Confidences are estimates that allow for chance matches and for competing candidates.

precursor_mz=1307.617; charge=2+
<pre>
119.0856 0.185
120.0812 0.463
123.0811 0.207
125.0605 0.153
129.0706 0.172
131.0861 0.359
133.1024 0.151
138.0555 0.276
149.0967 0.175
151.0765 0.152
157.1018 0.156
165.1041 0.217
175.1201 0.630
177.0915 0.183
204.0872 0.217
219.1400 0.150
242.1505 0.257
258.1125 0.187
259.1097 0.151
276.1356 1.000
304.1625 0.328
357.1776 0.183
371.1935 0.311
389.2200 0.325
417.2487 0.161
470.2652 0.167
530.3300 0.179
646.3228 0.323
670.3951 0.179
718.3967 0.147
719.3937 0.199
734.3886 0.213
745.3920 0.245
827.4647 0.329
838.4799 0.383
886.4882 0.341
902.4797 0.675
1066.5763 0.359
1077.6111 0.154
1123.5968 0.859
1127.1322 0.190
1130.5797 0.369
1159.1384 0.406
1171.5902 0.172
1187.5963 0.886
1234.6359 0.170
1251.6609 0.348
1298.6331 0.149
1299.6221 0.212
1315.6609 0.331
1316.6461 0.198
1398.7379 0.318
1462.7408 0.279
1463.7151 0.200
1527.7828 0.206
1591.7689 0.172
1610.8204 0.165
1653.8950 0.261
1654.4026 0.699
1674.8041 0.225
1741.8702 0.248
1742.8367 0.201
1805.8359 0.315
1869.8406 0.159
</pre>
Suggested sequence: FQLQEVMM[Oxidation]EFQGPMPAGM[Oxidation]LIER
Probability: 0.55
Alternatives: FQLQEVM[Oxidation]MEFQGPMPAGM[Oxidation]LIER, probability 0.30; FQLQEVMM[Oxidation]EFQGPM[Oxidation]PAGMLIER, probability 0.10
The peaks do not settle the modification site.
Peak identities, taking the likeliest candidate: b2 (276.1356) | y11 (1187.5963) | y11-CH4SO (1123.5968) | y8 (902.4797) | y1 (175.1201) | immonium F (120.0812) | y8-CH4SO (838.4799) | y10 (1130.5797) | y10-CH4SO (1066.5763) | y12-CH4SO (1251.6609) | y12 (1315.6609) | y2 (304.1625) | b3 (389.2200) | b5 (646.3228) | y16-CH4SO (1805.8359) | int. LQE (371.1935) | y13 (1462.7408) | b6 (745.3920) | y15-CH4SO (1674.8041) | y6 (734.3886) | int. QEV (357.1776) | y4 (530.3300) | y6-CH4SO (670.3951) | y14 (1591.7689) | int. LQEV (470.2652) | y3 (417.2487) | y16 (1869.8406) | b2-NH3 (259.1097) | y12-NH3 (1298.6331)

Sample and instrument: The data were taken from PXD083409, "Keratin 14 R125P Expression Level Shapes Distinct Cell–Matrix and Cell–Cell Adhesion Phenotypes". Sample species: Homo sapiens. Sample details: material: integrin adhesion complexes from keratinocytes; time: 72 h culture; extract: DTBP-crosslinked integrin adhesion complex isolation, in-gel trypsin digestion. The proteins had been digested by trypsin. The spectra were recorded on Q Exactive HF.